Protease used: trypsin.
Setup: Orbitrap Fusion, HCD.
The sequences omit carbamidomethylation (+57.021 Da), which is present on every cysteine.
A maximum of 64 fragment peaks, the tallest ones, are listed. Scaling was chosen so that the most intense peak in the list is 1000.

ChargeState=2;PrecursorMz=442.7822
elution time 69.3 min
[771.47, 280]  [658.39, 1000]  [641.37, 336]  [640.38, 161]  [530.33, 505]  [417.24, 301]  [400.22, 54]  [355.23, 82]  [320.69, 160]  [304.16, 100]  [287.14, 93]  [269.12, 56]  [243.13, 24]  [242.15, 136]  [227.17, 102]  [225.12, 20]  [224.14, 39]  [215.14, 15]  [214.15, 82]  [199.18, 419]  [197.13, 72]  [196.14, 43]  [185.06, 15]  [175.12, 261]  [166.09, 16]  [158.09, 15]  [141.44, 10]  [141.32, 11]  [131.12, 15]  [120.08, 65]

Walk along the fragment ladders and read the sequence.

The precursor sits at m/z 442.7822 with charge 2+, so the neutral mass is 883.550 Da.

From a start of water plus a proton (19.018), the y ions read from the C-terminal end:
y1 175.12: +156.10 = R
y2 304.16: +129.04 = E
y3 417.24: +113.08 = L/I
y4 530.33: +113.09 = L/I
y5 658.39: +128.06 = Q
y6 771.47: +113.08 = L/I
Between the last y ion and the whole peptide (MH+): 113.09 = L/I

From the N-terminus, the b series, with one proton (1.007) as its origin:
b2 227.17: +226.16 = a mass that would fit L/I + L/I
b3 355.23: +128.06 = Q

This spectrum was matched to LLQIIER, which has a computed mass of 883.549 Da. Telling L from I takes more than these masses.

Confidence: secure, 99%
Fragment annotation:
158.09  y1-NH3
175.12  y1
199.18  a2
214.15  internal-LQ-CO
215.14  internal-IE-CO
225.12  internal-IE-H2O
227.17  b2
242.15  internal-LQ
243.13  internal-IE
287.14  y2-NH3
304.16  y2
320.69  y5-H2O(2+)
355.23  b3
400.22  y3-NH3
417.24  y3
530.33  y4
640.38  y5-H2O
641.37  y5-NH3
658.39  y5
771.47  y6